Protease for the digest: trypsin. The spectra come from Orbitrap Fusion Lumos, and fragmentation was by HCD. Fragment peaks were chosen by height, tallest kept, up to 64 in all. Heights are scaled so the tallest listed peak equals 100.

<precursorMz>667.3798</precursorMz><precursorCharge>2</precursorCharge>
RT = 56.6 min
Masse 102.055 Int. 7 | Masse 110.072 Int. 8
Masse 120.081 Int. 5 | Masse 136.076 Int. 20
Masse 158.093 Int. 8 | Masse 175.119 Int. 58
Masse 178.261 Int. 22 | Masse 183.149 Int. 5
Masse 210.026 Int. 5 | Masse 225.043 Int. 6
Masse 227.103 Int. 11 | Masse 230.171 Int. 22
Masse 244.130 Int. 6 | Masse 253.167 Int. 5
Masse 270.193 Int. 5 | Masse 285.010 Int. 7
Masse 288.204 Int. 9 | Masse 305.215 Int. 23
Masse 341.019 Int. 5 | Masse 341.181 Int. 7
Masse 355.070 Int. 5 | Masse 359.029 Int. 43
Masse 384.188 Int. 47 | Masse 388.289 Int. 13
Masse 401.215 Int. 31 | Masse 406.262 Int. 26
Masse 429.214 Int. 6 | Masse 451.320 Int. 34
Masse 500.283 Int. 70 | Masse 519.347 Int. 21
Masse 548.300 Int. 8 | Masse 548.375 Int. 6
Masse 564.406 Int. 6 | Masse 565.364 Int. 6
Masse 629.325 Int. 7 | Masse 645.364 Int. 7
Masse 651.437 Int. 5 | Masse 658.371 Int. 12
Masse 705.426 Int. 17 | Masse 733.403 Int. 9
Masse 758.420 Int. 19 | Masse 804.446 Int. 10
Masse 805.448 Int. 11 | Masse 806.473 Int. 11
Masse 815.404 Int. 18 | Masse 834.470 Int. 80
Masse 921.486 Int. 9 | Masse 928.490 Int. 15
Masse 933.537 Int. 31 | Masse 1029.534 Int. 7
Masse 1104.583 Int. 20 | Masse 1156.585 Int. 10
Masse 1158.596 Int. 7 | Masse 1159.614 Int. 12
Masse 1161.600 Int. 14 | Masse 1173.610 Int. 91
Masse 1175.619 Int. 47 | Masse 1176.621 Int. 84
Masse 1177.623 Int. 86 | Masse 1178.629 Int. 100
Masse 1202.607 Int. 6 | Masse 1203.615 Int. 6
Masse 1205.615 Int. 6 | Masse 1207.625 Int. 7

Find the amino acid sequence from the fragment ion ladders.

The precursor is at m/z 667.3798, its charge is 2+, and its neutral mass is 1332.745 Da.

The y ions, taken from the C-terminus, build up from water plus a proton (19.018):
y1 175.119: +156.101 = R
y3 401.215: +226.096 = perhaps E + P (order unknown)
y4 500.283: +99.068 = V
y5 629.325: +129.042 = E
y6 815.404: +186.079 = W
y7 928.490: +113.086 = L/I
Between the last y ion and the whole peptide (MH+): 405.26 = T with the terminal +304.21

Series: b; read from: N-terminus; start: a proton (1.007):
b1 406.262: +405.255 = T with the terminal +304.21
b2 519.347: +113.085 = L/I
b3 705.426: +186.079 = W
b4 834.470: +129.044 = E
b5 933.537: +99.067 = V
What remains between the final b ion and the whole peptide (MH+, less water)? 382.20 = residues left unassigned

Result: [+304.2071]-TLWEV{226.096}R, incomplete where a mass is shown. Any L could be I.

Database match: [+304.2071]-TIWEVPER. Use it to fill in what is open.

PE weighs 226.095, for the gap of 226.096.
Total: 1332.736 Da calculated, 1332.745 Da from the precursor.

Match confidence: 99%
Annotation: {"102.055": "imm(E)", "158.093": "y_1-NH3", "175.119": "y_1", "305.215": "intact tag", "384.188": "y_3-NH3", "401.215": "y_3", "406.262": "b_1", "429.214": "internal IWE", "500.283": "y_4", "519.347": "b_2", "629.325": "y_5", "658.371": "parent-H2O²⁺", "705.426": "b_3", "806.473": "a_4", "815.404": "y_6", "834.470": "b_4", "928.490": "y_7", "933.537": "b_5"}